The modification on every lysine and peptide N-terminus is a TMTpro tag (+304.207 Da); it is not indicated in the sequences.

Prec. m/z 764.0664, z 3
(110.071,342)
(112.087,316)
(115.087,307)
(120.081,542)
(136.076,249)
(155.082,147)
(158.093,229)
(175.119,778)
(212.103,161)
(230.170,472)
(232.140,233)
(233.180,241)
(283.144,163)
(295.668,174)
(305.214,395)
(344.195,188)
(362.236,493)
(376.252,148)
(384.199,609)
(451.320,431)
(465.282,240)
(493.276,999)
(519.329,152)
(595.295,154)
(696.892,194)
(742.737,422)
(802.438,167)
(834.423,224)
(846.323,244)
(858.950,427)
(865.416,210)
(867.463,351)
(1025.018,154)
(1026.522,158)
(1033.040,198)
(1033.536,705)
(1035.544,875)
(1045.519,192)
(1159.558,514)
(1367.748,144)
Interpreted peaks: {"175.12": "y1 +R", "232.14": "y2 +G", "362.24": "b1 +G", "493.28": "b2 +M", "696.89": "b12^2", "802.44": "b15^2 +PGG", "158.09": "y1-NH3", "834.42": "y10-CH4SO", "1045.52": "y13-CH4SO", "1159.56": "y15-CH4SO", "465.28": "a2", "742.74": "precursor-CH4SO^3", "212.10": "GGP internal", "112.09": "Imm-R-NH3", "305.21": "whole tag"}
What it could be:
1) GMPPPLR[Methyl]GGPGGPGGPGGPM[Oxidation]GR (confidence 0.30)
2) GMPPPLR[Methyl]GGPGGPGGP[Oxidation]GGPMGR (confidence 0.05)
Observed mass: 2289.177 Da

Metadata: The analysed material came from Homo sapiens. Recorded for this sample: strain: LNCaP; material: nuclear lysate. The enzyme used for digestion was trypsin. Tandem mass spectra were obtained on Orbitrap Exploris 480 by means of HCD fragmentation.